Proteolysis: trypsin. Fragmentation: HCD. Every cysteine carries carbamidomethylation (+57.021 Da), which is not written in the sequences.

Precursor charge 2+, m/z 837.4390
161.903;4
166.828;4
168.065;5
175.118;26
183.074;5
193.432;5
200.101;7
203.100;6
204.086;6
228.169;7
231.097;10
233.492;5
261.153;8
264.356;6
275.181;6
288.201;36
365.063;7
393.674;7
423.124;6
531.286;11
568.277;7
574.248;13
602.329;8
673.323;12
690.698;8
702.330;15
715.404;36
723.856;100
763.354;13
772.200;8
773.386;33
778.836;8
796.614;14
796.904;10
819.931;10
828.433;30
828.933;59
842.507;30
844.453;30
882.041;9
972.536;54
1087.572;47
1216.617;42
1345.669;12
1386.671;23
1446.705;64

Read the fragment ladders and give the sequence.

The precursor's neutral mass is 1672.863 Da, given m/z 837.4390 and charge 2+.

Start at 19.018 (water plus a proton) and follow the y series from the C-terminus:
y1 175.118: +156.100 = R
y2 288.201: +113.083 = L/I
y4 531.286: +243.085 = a gap consistent with D + Q, or E + N, or G + W
y5 602.329: +71.043 = A
y6 715.404: +113.075 = L/I
y7 844.453: +129.049 = E
y8 972.536: +128.083 = K
y9 1087.572: +115.036 = tentatively D
y10 1216.617: +129.045 = E
y11 1345.669: +129.052 = E
y12 1446.705: +101.036 = T
Gap from the last y ion to MH+: 227.17 = a gap consistent with K + V

b series, read from the N-terminus, beginning at a proton (1.007):
b2 228.169: +227.162 = a gap consistent with K + V
b 702.330: +474.161 = a gap (residues unknown)
b 1386.671: +684.341 = a gap (residues unknown)
Between the last b ion and the whole peptide (MH+ - H2O): 269.19 = a gap consistent with L/I + R

Together the steps give <227.162>TEE<115.036>KELA<243.085>LR, with each open stretch written as its mass. Read L as L or I.

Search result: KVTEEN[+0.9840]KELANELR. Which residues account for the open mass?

227.162 = KV (calculated 227.163)
115.036 = N[+0.9840] (calculated 115.027)
243.085 = NE (calculated 243.086)
The whole peptide comes to 1672.863 Da, against 1672.863 measured.

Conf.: 99%
Annotation: y1+ = 175.118; y2+ = 288.201; y4+ = 531.286; y5+ = 602.329; y6+ = 715.404; y7+ = 844.453; y8+ = 972.536; y9+ = 1087.572; y10+ = 1216.617; y11+ = 1345.669; y11++ = 673.323; y12+ = 1446.705; y12++ = 723.856; y13++ = 773.386; b2+ = 228.169; b6+ = 702.330; b12+ = 1386.671; parent-H2O++ = 828.433; parent-NH3++ = 828.933; internal TE-CO = 203.100; internal TE = 231.097